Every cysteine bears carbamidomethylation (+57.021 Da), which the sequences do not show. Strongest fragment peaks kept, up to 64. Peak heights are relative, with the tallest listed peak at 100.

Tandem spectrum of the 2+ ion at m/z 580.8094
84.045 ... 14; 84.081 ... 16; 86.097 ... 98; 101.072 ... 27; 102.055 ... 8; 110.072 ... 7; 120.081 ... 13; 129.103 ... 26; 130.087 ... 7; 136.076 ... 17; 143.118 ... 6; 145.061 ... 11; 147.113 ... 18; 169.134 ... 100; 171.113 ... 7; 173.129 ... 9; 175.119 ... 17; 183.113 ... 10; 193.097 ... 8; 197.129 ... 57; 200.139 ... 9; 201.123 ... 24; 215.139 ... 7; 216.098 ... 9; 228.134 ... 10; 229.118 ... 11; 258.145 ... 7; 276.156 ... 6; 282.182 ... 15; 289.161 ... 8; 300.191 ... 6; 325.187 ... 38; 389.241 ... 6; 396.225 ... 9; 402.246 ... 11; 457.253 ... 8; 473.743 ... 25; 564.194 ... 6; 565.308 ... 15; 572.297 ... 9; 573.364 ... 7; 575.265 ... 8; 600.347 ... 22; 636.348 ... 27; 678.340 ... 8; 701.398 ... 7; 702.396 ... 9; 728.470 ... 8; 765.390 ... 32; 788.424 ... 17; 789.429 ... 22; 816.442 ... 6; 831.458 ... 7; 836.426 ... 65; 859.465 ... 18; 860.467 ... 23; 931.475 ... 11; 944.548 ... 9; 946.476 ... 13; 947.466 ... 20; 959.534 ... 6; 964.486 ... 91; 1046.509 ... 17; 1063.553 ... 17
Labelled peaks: y(1) (175.12) | y(2) (289.16) | y(3) (402.25) | y(4) (565.31) | y(5) (636.35) | y(6) (765.39) | y(7) (836.43) | y(8) (964.49) | y(9) (1063.55) | b(2) (197.13) | b(3) (325.19) | b(4) (396.23) | y(8)-H2O (946.48) | y(8)-NH3 (947.47) | y(8)-H2O(2+) (473.74) | a(2) (169.13) | precursor-NH3(2+) (572.30) | int(VQ-CO) (200.14) | int(VQ) (228.13) | imm(E-H2O) (84.05) | imm(L/I) (86.10) | imm(Q) (101.07) | imm(E) (102.06) | imm(Y) (136.08)
Top candidate: PVQAEAYINR (99%)
Chemical formula: C51H81N15O16
Share of listed intensity explained: 62%
Source protein: COP9 signalosome complex subunit 4 (COPS4, Q9BT78)
Position in protein: 161-170
Neutral mass: 1159.604 Da
Stretches of unproven order: none

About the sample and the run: Sample organism: Homo sapiens. Sample details: material: glioblastoma cell line cells. MS/MS fragmentation: HCD.